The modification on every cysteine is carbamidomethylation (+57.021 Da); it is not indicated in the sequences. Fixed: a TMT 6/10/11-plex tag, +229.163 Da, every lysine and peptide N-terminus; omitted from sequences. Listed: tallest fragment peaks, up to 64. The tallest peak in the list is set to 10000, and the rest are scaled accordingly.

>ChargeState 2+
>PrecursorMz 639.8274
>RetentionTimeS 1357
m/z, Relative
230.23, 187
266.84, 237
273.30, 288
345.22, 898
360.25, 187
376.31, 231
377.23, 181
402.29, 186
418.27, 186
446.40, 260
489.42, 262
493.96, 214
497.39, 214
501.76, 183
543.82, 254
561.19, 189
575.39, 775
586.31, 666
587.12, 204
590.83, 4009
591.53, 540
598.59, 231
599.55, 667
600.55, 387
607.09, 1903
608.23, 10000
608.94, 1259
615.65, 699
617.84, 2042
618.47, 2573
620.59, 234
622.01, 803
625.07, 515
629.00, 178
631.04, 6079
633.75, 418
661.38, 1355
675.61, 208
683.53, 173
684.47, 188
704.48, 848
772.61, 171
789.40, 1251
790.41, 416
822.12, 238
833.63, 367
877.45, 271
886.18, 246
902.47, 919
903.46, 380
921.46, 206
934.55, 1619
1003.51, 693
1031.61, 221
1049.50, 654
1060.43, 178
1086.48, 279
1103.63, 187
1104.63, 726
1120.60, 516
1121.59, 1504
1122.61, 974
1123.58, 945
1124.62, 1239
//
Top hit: N(deam)GSEGNITTR
Reliability: confident, 99%
Next best: n/a
PTMs: deamidation on N1; Calculated mass: 1277.6414 Da; Explained intensity: 33%; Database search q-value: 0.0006; From protein: Homeobox protein cut-like 1 (CUX1, P39880); Order taken from the database: G5-N6
Matched peaks:
b1: 345.22
b2: 402.29
b3: 489.42
y5-H2O: 586.31
y5-H2O iso1: 587.12
b4: 618.47
p-H2O²⁺: 631.04
y6: 661.38
b6: 789.40
y8: 877.45
b7: 902.47
b7 iso1: 903.46
y9: 934.55
b8: 1003.51
b9-H2O: 1086.48
b9: 1104.63

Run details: In terms of species, the sample is from Homo sapiens. Protease used: trypsin. Note that the data were acquired on Orbitrap Fusion Lumos with CID fragmentation. Fragments were measured at unit resolution, so match them within 0.5 m/z.